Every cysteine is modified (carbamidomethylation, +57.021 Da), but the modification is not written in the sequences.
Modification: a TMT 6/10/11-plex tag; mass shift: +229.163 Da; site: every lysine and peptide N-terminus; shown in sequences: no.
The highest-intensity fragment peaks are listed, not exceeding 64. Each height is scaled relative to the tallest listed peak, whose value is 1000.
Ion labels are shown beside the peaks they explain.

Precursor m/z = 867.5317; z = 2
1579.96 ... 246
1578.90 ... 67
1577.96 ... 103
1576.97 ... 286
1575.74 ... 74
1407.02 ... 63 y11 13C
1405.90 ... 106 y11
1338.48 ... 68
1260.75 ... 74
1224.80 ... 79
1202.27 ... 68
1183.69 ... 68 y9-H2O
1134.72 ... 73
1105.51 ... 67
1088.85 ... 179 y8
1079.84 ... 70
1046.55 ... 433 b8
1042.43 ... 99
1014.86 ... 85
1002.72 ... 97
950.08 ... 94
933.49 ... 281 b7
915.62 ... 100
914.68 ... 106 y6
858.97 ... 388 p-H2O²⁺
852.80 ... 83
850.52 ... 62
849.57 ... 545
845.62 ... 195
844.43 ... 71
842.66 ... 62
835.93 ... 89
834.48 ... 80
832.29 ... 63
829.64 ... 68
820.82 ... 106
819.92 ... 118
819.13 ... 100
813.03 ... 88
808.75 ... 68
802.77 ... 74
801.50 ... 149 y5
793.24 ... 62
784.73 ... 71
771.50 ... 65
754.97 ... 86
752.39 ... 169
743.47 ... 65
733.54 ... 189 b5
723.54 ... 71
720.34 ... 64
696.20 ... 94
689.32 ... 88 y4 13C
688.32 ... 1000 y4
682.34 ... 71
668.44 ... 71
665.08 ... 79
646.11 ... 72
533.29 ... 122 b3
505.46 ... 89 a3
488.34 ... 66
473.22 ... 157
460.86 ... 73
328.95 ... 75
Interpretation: VGFLSSLLPQSK 0.99
Elemental formula: C75[13C]8H138N16[15N]2O21; Monoisotopic mass: 1733.0493 Da; Intensity explained: 39%; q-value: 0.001; Protein's organism: Homo sapiens; Precursor neutral mass: 1733.049 Da

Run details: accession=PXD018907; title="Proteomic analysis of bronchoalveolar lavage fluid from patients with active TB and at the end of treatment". In terms of species, the sample is from Homo sapiens. Exploratory study of the host proteome in bronchoalveolar lavage fluid supernatant from tuberculosis patients, comparing active pretreatment TB cases with clinically cured patients at the end of standard 6-month therapy (one of whom later relapsed). All ten patient samples were multiplexed in a single TMT 10-plex set and fractionated into 10 fractions before LC-MS. Recorded for this sample: material: bronchoalveolar lavage fluid supernatant; mixed groups: active TB pretreatment and end of treatment in one TMT set; extract: albumin and IgG depleted, C18 StageTip fractionated peptides; fraction: fraction 10. Protease: trypsin. Mass spectrometer Orbitrap Fusion Lumos, fragmentation CID. MS2 resolution: low (0.5 m/z tolerance).